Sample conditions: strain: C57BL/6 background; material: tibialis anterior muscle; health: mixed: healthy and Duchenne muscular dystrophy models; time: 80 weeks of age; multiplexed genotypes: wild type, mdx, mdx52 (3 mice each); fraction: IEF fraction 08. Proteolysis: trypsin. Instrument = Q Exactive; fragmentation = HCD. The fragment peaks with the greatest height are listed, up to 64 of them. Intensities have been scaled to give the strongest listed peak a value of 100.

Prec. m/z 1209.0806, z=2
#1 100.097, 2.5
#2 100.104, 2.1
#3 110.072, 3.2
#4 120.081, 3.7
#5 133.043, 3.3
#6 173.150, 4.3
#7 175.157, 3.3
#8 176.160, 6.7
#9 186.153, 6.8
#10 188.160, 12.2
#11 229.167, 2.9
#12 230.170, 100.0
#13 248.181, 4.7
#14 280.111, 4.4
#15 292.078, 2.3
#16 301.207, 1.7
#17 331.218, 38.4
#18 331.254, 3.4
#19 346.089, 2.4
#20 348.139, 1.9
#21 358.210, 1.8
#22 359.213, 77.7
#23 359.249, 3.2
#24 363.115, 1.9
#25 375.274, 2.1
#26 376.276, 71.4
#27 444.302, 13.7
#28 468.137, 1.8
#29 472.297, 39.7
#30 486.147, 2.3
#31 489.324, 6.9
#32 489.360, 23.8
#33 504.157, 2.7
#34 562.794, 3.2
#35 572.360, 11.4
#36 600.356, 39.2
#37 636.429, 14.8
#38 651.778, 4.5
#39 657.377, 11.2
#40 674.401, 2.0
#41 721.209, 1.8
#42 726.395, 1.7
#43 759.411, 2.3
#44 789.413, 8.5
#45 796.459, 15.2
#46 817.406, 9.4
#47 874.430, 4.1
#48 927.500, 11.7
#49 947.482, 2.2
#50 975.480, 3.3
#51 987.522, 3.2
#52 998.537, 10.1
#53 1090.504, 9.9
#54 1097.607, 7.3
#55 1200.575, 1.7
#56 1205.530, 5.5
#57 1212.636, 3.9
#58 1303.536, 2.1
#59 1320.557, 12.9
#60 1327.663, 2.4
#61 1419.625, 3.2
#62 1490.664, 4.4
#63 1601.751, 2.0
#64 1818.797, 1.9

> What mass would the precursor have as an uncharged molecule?
The neutral mass is 2416.147 Da, from (m/z − 1.00728) × 2.

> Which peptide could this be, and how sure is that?
(tmt)-ELQGC(cam)GTDDDVAMC(cam)FIK(tmt) - near certain, 99%

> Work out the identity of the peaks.
376.276 y1, 489.360 y2, 636.429 y3, 796.459 y4, 927.500 y5, 998.537 y6, 1097.607 y7, 1212.636 y8, 1327.663 y9, 359.213 b1, 472.297 b2, 600.356 b3, 657.377 b4, 817.406 b5, 874.430 b6, 975.480 b7, 1090.504 b8, 1205.530 b9, 1320.557 b10, 1419.625 b11, 1490.664 b12, 359.249 y1-NH3, 1303.536 b10-NH3, 331.218 a1, 444.302 a2, 572.360 a3, 789.413 a5, 947.482 a7, 1200.575 p-NH3++, 292.078 internal-MC(cam), 346.089 internal-DDD, 363.115 internal-AMC(cam), 120.081 imm F, 133.043 imm C(cam), 230.170 tag ion

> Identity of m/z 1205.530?
m/z 1205.530, ion b9, the first 9 residues (ELQGCGTDD), charge 1+.